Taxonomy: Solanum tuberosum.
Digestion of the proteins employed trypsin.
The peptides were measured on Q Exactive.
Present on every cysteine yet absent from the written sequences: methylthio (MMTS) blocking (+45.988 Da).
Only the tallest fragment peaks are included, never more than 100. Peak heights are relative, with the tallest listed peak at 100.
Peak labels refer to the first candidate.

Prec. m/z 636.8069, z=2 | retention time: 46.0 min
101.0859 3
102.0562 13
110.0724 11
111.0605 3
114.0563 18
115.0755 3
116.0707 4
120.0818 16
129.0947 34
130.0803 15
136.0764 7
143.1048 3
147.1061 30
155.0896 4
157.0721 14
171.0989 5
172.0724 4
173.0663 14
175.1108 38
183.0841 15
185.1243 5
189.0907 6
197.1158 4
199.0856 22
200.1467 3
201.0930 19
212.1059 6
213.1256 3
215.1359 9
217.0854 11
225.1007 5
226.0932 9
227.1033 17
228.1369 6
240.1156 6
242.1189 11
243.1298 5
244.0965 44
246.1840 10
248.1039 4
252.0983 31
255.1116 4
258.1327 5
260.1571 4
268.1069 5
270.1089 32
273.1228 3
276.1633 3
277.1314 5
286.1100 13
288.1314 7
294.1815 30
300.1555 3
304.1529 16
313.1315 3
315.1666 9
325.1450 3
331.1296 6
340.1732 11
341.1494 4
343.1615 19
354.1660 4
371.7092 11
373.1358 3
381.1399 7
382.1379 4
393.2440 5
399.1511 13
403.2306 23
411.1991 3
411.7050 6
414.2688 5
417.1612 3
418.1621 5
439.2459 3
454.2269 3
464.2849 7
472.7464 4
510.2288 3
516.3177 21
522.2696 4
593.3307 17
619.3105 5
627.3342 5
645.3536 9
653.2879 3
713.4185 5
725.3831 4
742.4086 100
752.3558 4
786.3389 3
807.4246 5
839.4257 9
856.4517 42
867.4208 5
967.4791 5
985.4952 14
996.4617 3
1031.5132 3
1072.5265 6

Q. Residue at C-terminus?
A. Arginine, symbol R.

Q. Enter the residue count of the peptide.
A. Residue count: 11.

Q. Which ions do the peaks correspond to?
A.
y3 +VER: 403.23
y4 +I: 516.32
y5 +E: 645.35
y6 +P: 742.41
y6++: 371.71
y7 +N: 856.45
y8 +E: 985.50
y9 +S: 1072.53
b1 +(ac)-A: 114.06
b4 +SSE: 417.16
y6-NH3: 725.38
y7-NH3: 839.43
y8-H2O: 967.48
b3-H2O: 270.11
b4-H2O: 399.15
internal NPEI: 454.23
E immonium: 102.06

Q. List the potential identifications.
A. (ac)-ASSENPEIVER (confident)

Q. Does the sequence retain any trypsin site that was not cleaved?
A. No, none.

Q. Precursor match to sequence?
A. Using the theoretical m/z of 636.8070, one obtains an error of -0.1 ppm.

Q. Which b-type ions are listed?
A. b1 and b4.